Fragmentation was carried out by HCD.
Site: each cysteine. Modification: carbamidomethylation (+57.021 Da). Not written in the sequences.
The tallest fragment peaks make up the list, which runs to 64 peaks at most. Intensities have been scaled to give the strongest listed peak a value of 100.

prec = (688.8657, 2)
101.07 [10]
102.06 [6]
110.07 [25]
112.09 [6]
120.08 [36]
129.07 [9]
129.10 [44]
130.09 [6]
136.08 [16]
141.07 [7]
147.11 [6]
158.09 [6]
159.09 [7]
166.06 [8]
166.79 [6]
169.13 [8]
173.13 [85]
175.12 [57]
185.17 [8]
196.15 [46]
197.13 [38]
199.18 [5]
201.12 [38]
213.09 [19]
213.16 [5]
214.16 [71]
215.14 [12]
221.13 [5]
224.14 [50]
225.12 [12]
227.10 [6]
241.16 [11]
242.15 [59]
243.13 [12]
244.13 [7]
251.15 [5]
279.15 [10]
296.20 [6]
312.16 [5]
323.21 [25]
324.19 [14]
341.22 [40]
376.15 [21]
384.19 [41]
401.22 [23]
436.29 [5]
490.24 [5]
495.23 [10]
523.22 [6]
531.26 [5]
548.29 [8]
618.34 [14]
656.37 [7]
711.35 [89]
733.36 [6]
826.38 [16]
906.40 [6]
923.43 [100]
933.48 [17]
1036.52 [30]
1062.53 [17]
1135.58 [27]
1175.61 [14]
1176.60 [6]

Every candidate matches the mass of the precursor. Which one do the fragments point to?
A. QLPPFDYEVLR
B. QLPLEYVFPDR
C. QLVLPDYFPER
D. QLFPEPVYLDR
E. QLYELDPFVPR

C
For the b and y ions, the match counts are 3 for A, 3 for B, 10 for C, 3 for D and 3 for E.

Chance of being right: 99%
Peak assignments: 101.07 = a1, 102.06 = imm(E), 112.09 = imm(R-NH3), 120.08 = imm(F), 136.08 = imm(Y), 158.09 = y1-NH3, 175.12 = y1, 185.17 = int LV-CO, 213.09 = int PD, 213.16 = int LV, 214.16 = a2, 224.14 = b2-H2O, 225.12 = b2-NH3, 227.10 = int PE, 242.15 = b2, 323.21 = b3-H2O, 324.19 = b3-NH3, 341.22 = b3, 376.15 = int PDY, 384.19 = y3-NH3, 401.22 = y3, 436.29 = b4-H2O, 523.22 = int PDYF, 531.26 = y4-NH3, 548.29 = y4, 711.35 = y5, 826.38 = y6, 906.40 = y7-NH3, 923.43 = y7, 1036.52 = y8, 1135.58 = y9